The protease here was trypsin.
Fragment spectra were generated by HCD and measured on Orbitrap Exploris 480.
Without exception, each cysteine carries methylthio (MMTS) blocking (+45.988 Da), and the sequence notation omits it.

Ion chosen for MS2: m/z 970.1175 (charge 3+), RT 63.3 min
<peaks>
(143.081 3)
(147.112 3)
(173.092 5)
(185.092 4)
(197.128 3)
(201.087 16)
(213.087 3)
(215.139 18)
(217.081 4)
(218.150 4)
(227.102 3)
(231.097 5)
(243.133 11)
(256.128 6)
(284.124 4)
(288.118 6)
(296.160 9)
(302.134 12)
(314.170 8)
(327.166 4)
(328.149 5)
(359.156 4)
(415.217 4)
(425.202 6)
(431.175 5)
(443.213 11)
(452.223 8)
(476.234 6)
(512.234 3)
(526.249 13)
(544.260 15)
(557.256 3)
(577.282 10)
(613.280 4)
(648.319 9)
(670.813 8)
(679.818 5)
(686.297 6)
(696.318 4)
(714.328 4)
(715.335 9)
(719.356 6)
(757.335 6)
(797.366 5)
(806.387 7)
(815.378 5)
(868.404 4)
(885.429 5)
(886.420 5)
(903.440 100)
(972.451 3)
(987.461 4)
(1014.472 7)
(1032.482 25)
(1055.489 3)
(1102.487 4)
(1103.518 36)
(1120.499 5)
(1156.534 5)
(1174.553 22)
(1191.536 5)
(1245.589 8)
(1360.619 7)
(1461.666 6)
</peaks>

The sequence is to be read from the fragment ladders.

Converting the precursor at m/z 970.1175 (3+) to neutral mass gives 2907.331 Da.

We read the y series from the C-terminus, starting from water plus a proton (19.018):
y1 147.112: +128.094 = K
y2 218.150: +71.038 = A
y4 476.234: +258.084 = tentatively E + E
y5 577.282: +101.048 = T
y6 648.319: +71.037 = A
y7 719.356: +71.037 = A
y8 806.387: +87.031 = S
y9 903.440: +97.053 = P
y10 1032.482: +129.042 = E
y11 1103.518: +71.036 = A
y13 1245.589: +142.071 = tentatively A + A
y14 1360.619: +115.030 = D
y15 1461.666: +101.047 = T
Beyond the last y ion, up to the whole peptide (MH+): 1446.67 = residues not identified by this step

b ladder (N-terminus first), start = proton (1.007):
b2 243.133: +242.126 = a gap that fits E + L/I, or K + N (order open)
b3 314.170: +71.037 = A
b4 443.213: +129.043 = E
b5 544.260: +101.047 = T
b ion 972.451: +428.191 = residues not identified by this step
b ion 1174.553: +202.102 = tentatively T + T

From b 1174.553, y 1461.666 and the neutral mass: 273.13 = a gap that fits S + W (order open)

Together the steps give <242.126>AET<428.191><202.102><273.13>TD<142.071>AEPSAAT<258.084>AK, with each open stretch written as its mass.

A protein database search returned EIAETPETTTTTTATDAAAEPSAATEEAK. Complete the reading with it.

EI accounts for the 242.126 gap (calc. 242.127).
PETT accounts for the 428.191 gap (calc. 428.191).
TT accounts for the 202.102 gap (calc. 202.095).
TTA accounts for the 273.13 gap (calc. 273.132).
AA accounts for the 142.071 gap (calc. 142.074).
EE accounts for the 258.084 gap (calc. 258.085).
Whole peptide: calculated 2907.336 Da, measured 2907.331.

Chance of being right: 99%
Marked peaks:
143.08: int(AA)
147.11: y1
173.09: int(TA)
185.09: int(PS)
201.09: int(AE)
213.09: int(ET-H2O)
215.14: a2
217.08: int(TD)
218.15: y2
227.10: int(PE)
231.10: int(ET)
243.13: b2
256.13: int(PSA)
284.12: int(AET-H2O)
288.12: int(ATD)
296.16: b3-H2O
302.13: int(AET)
314.17: b3
327.17: int(PSAA)
328.15: int(ETP)
359.16: int(ATDA)
415.22: a4
425.20: b4-H2O
431.18: int(ATEE)
443.21: b4
452.22: y9^2+
476.23: y4
526.25: b5-H2O
544.26: b5
557.26: int(PSAATE)
577.28: y5
648.32: y6
719.36: y7
806.39: y8
885.43: y9-H2O
886.42: y9-NH3
903.44: y9
972.45: b9
1014.47: y10-H2O
1032.48: y10
1055.49: b10-H2O
1103.52: y11
1156.53: b11-H2O
1174.55: b11
1245.59: y13
1360.62: y14
1461.67: y15